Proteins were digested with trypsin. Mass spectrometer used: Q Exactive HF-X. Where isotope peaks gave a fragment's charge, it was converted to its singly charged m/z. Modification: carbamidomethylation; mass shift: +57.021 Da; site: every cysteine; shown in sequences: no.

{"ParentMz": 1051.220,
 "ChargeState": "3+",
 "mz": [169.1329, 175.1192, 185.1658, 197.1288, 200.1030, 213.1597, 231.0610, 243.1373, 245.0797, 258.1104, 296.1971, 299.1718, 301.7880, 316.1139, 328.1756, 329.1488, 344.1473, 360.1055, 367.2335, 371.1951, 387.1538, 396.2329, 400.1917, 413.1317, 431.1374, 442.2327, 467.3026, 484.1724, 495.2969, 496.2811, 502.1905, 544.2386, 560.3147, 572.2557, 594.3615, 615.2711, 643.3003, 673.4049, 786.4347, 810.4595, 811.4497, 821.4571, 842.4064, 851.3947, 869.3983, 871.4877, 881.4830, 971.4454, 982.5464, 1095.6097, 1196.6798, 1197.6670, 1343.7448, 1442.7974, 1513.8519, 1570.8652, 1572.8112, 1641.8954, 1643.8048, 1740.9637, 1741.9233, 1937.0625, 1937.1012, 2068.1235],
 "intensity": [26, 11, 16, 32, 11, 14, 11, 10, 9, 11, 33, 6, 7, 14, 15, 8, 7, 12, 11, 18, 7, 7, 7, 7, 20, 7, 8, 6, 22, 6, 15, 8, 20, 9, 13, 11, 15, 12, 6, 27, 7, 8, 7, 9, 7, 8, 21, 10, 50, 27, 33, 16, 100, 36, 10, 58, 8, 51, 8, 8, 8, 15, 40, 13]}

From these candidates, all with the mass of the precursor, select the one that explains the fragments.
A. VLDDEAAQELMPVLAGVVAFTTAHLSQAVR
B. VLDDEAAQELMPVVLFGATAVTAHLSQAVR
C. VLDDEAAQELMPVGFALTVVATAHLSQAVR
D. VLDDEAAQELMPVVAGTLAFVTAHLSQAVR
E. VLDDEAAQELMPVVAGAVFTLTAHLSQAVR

Best fit: E

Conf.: confident
Explained peaks:
* 175.1192 = y1
* 560.3147 = y5
* 673.4049 = y6
* 810.4595 = y7
* 881.4830 = y8
* 982.5464 = y9
* 1095.6097 = y10
* 1196.6798 = y11
* 1343.7448 = y12
* 1442.7974 = y13
* 1513.8519 = y14
* 1570.8652 = y15
* 1641.8954 = y16
* 821.4571 = y16++
* 1740.9637 = y17
* 1937.1012 = y19
* 2068.1235 = y20
* 213.1597 = b2
* 572.2557 = b5
* 643.3003 = b6
* 971.4454 = b9
* 185.1658 = a2
* 169.1329 = int PV-CO
* 197.1288 = int PV
* 200.1030 = int AQ
* 231.0610 = int DD
* 258.1104 = int QE
* 296.1971 = int PVV
* 299.1718 = int QAV
* 316.1139 = int DEA
* 344.1473 = int LDD
* 360.1055 = int DDE
* 367.2335 = int PVVA
* 371.1951 = int QEL
* 387.1538 = int DEAA
* 431.1374 = int DDEA
* 442.2327 = int AQEL